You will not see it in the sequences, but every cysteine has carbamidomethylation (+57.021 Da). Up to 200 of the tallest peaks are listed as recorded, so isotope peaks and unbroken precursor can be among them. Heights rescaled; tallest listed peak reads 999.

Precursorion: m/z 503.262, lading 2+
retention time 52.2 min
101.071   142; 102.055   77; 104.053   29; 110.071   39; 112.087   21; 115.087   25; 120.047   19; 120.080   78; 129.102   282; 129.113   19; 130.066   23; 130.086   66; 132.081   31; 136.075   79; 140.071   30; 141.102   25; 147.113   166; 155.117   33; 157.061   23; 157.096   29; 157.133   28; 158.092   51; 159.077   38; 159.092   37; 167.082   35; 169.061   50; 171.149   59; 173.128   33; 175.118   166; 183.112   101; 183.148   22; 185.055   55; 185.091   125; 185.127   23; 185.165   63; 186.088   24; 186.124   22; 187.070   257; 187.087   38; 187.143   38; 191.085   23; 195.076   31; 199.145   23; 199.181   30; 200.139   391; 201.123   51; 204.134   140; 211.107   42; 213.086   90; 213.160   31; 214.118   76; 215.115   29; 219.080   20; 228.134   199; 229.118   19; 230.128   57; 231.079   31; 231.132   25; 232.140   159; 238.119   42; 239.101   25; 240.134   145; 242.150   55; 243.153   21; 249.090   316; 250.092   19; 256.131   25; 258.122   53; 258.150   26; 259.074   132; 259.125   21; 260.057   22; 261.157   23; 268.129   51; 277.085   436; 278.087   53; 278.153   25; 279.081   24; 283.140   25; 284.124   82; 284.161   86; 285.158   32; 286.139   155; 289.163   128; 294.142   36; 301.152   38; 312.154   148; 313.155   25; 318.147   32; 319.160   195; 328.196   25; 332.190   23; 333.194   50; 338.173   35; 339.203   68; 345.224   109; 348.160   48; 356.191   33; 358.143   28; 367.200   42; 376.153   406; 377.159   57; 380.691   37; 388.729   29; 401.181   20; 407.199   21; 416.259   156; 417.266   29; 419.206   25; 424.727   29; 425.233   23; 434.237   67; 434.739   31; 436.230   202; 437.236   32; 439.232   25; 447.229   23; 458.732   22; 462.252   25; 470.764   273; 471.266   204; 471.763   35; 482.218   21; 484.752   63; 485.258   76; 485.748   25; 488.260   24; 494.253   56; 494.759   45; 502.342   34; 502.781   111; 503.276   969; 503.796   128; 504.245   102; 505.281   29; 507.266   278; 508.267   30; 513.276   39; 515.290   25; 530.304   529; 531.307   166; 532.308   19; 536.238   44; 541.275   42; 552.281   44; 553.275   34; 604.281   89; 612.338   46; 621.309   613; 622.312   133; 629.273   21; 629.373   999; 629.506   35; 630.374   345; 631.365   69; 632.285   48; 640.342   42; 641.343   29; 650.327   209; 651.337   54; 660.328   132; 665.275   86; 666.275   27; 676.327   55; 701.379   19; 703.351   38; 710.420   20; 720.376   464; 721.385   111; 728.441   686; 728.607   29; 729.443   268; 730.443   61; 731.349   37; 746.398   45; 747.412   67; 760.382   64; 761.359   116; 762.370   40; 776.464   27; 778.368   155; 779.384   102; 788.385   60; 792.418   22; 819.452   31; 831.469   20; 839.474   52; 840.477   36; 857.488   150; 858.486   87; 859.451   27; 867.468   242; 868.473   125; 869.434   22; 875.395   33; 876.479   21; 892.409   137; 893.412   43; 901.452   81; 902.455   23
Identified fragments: 175.118 y1 +R, 232.140 y2 +G, 289.163 y3 +G, 436.230 y4 +F, 507.266 y5 +A, 621.309 y6 +N, 720.376 y7 +V, 819.452 y8 +V, 187.070 b2 +EG, 286.139 b3 +V, 158.092 y1-NH3, 215.115 y2-NH3, 419.206 y4-NH3, 604.281 y6-NH3, 703.351 y7-NH3, 169.061 b2-H2O, 268.129 b3-H2O, 367.200 b4-H2O, 552.281 b6-H2O, 102.055 a1, 159.077 a2, 494.253 precursor-H2O++, 112.087 imm. R-NH3, 120.080 imm. F, 129.113 imm. R, 437.236 y4 iso1, 494.759 precursor-H2O++ iso1, 508.267 y5 iso1, 622.312 y6 iso1, 721.385 y7 iso1
What it could be:
- EGVVNAFGGR | leaning, 80%
- M(+15.99)EVVNALGR as its M+1 isotope | doubtful, 10%

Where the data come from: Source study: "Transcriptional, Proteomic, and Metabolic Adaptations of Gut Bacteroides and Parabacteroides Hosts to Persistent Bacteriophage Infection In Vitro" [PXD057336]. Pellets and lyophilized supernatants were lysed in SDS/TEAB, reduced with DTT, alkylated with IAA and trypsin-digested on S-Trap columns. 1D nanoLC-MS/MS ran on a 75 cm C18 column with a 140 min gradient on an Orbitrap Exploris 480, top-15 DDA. The protein sample was treated with trypsin for digestion. Mass spectrometer Orbitrap Exploris 480, fragmentation HCD.